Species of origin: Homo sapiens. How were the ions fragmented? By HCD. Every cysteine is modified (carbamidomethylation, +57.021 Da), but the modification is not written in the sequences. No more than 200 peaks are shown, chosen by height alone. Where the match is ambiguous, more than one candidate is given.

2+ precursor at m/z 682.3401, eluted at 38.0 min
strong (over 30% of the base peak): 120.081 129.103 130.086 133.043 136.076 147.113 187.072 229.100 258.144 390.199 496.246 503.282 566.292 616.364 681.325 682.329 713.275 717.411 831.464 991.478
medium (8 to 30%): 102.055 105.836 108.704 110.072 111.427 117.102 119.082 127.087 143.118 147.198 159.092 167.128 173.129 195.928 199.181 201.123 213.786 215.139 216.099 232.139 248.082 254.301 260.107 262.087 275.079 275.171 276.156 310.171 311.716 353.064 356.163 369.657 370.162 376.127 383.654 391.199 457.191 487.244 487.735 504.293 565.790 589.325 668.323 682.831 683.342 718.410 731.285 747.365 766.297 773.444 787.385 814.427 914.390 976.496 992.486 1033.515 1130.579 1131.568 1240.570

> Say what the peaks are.
991.478 y(8) | 390.199 y(3) | 147.113 y(1) | 831.464 y(7) | 717.411 y(6) | 503.282 y(4) | 133.043 a(1) | 129.103 y(1)-H2O | 616.364 y(5) | 130.086 y(1)-NH3 | 496.246 y(8)++ | 258.144 y(2)-H2O | 260.107 int(VC) | 215.139 int(TL) | 992.486 y(8) isotope | 276.156 y(2) | 814.427 y(7)-NH3 | 731.285 b(6)-NH3 | 487.244 y(8)-H2O++ | 275.079 int(CN) | 102.055 imm. E | 376.127 int(CNT) | 216.099 int(NT) | 391.199 y(3) isotope | 718.410 y(6) isotope | 487.735 y(8)-NH3++

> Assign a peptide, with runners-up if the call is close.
{"CIVCNTLINEK": "secure, 98%"}

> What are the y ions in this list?
y1, y2, y3, y4, y5, y6, y7 and y8.

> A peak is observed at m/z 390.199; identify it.
m/z 390.199 is y(3): the last 3 residues (NEK), charge 1+.

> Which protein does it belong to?
Galectin-8 (LGALS8, O00214), residues 75 to 85.

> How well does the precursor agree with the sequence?
By calculation the m/z is 682.3391, which means an error of +1.5 ppm.